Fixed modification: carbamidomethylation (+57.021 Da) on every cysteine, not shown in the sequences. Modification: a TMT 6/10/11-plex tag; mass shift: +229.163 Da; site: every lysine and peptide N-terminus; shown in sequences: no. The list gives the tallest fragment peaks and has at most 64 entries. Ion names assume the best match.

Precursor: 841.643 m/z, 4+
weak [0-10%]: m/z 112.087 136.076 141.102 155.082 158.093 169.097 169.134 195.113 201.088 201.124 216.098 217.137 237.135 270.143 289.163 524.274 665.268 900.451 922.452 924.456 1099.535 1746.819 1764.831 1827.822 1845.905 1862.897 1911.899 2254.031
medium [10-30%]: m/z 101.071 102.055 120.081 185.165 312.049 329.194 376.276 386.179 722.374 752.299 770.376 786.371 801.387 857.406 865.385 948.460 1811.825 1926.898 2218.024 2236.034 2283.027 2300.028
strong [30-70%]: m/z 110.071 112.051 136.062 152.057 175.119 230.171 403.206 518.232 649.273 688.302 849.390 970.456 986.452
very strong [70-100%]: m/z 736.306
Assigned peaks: 101.071: Imm-Q, 102.055: Imm-E, 110.071: Imm-H, 112.087: Imm-R-NH3, 120.081: Imm-F, 158.093: y1-NH3, 175.119: y1, 201.088: int. AE, 201.124: int. LS, 216.098: int. SQ, 230.171: tag ion, 237.135: int. HV, 289.163: y2, 386.179: y3-NH3, 403.206: y3, 518.232: y4, 524.274: b2, 649.273: y5, 722.374: b4-CH4SO, 736.306: y6, 786.371: b4, 849.390: y7, 857.406: b5, 922.452: b6-CH4SO, 948.460: y8, 986.452: b6, 1099.535: b7, 1827.822: b13, 1862.897: b14-CH4SO, 1926.898: b14, 2300.028: b18-NH3
Rank 1: M(+15.99)FFDAELSQM(+15.99)QTHVSDTSVVLSMDNNR - 98%
PTMs: oxidation on M1 and oxidation on M10 | Elemental formula: C138[13C]4H224N37[15N]O50S3 | Theoretical neutral mass: 3362.5420 Da | Explained intensity: 59% | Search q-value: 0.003 | From protein: Keratin, type II cytoskeletal 5 (KRT5, P13647) | Position in protein: 305-331

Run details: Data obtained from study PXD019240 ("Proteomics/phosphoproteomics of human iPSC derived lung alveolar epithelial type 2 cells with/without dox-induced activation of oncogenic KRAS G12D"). Organism(s): Homo sapiens. Recorded for this sample: strain: iPSC line with NKX2-1 GFP and SFTPC tdTomato reporters; material: iPSC-derived alveolar epithelial type 2 cells; genotype: doxycycline-inducible KRAS G12D in AAVS1; extract: phosphopeptide enrichment; tmt mix: doxycycline vs vehicle. Peptides were generated by digestion with trypsin. The peptides were measured on Q Exactive HF-X. Processing: isotope clusters collapsed and converted to charge 1; other peaks left as measured.